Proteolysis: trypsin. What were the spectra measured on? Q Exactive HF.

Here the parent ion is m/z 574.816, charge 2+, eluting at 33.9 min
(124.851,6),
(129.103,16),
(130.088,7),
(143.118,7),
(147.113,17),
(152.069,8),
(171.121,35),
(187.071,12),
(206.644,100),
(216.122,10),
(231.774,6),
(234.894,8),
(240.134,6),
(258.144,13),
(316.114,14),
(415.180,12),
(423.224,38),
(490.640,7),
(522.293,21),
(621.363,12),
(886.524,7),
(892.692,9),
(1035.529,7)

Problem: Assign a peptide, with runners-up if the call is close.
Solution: LGEEVVVFEK
Match probability: 99%

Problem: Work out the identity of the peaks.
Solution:
| m/z | ion |
|---|---|
| 423.224 | y3 |
| 522.293 | y4 |
| 147.113 | y1 |
| 129.103 | y1-H2O |
| 316.114 | GEE internal |
| 258.144 | y2-H2O |
| 621.363 | y5 |
| 415.180 | GEEV internal |
| 143.118 | a2 |
| 1035.529 | y9 |
| 130.088 | y1-NH3 |

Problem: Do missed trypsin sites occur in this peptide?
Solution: There are none.

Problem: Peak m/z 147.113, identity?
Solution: That's y1 at m/z 147.113, in other words the last residue (K), charge 1+.

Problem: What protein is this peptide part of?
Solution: FAD-binding oxidoreductase (PFDSM3638_09045, A0A5C0XXC3), residues 21 to 30.